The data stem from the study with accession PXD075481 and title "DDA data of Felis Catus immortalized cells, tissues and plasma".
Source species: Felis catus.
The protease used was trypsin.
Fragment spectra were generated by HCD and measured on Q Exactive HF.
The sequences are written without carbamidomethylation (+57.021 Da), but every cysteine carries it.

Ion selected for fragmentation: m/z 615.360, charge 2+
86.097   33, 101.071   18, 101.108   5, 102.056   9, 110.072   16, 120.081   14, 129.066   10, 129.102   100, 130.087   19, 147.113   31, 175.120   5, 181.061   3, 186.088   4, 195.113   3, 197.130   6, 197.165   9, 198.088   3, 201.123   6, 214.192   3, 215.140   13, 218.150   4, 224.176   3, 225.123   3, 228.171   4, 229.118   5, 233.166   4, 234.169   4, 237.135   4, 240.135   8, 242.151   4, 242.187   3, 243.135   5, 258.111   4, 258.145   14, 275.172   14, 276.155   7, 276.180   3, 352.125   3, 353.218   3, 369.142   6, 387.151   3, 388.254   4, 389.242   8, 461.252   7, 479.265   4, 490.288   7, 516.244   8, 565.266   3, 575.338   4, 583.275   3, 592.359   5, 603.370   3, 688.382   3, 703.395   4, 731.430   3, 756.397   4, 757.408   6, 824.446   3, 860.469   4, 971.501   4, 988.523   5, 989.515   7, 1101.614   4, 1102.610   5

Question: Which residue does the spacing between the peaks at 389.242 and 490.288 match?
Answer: gap=101.046; residue=threonine (T); residue mass=101.048

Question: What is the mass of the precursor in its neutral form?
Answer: 1228.705 Da, obtained as 2 × (m/z − 1.00728).

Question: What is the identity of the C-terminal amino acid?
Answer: Lysine, i.e. K.

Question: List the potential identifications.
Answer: KLQEQLTLEK
How sure: 99%

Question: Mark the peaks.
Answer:
| m/z | ion |
|---|---|
| 86.097 | Imm-L/I |
| 101.071 | Imm-Q |
| 101.108 | a1 |
| 102.056 | Imm-E |
| 129.102 | y1-H2O |
| 130.087 | y1-NH3 |
| 147.113 | y1 |
| 214.192 | a2 |
| 224.176 | b2-H2O |
| 242.187 | b2 |
| 258.145 | y2-H2O |
| 276.155 | y2 |
| 353.218 | b3-NH3 |
| 389.242 | y3 |
| 490.288 | y4 |
| 603.370 | y5 |
| 731.430 | y6 |
| 824.446 | b7-NH3 |
| 860.469 | y7 |
| 971.501 | y8-NH3 |
| 988.523 | y8 |
| 1101.614 | y9 |
| 1102.610 | y9 isotope |

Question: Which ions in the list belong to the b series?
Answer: b2.

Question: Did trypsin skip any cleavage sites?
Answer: The count is 1, after K1.